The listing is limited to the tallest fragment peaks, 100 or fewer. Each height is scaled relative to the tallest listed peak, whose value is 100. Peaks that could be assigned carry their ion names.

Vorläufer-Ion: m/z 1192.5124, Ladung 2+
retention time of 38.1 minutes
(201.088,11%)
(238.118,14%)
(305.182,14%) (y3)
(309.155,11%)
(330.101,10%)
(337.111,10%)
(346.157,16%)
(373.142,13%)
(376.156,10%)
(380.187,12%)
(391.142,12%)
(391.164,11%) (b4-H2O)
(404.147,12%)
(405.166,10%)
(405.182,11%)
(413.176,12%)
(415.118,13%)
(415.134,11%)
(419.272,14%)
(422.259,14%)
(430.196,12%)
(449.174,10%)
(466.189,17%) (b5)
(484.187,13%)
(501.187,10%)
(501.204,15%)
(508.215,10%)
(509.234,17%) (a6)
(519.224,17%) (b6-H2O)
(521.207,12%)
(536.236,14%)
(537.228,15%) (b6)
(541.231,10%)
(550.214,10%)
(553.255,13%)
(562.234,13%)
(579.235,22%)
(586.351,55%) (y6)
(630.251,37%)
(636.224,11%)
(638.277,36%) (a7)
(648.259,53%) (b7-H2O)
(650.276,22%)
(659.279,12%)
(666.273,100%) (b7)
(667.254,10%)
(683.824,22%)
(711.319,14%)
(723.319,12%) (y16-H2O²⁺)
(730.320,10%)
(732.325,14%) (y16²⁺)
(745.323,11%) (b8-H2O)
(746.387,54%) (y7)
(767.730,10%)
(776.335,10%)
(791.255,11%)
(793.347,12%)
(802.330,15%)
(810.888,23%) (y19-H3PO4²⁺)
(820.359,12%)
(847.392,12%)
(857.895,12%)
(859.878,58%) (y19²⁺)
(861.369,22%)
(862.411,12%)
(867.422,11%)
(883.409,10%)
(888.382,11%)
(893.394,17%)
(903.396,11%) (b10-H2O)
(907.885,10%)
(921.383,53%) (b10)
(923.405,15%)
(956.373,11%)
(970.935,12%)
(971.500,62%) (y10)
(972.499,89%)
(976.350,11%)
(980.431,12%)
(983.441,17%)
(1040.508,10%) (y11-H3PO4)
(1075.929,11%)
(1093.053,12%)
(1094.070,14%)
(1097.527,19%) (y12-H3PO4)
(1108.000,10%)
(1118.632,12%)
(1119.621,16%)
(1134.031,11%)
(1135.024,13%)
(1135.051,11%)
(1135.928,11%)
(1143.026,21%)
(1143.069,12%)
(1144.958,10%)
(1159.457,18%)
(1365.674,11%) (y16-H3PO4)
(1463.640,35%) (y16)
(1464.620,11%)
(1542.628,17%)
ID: SSSFGAEPSAPGGGGS[Phospho]PGAC[Carbamidomethyl]PALGTK
Probability: 90%
Calculated mass: 2383.0152 Da; Error: -2.1 ppm; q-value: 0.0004; From protein: Reticulon-3 (RTN3, O95197); Neutral mass: 2383.010 Da

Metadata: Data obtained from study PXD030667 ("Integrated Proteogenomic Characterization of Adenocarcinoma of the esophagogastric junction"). The sample comes from Homo sapiens. The protein sample was treated with trypsin for digestion. Data were collected on autoflex.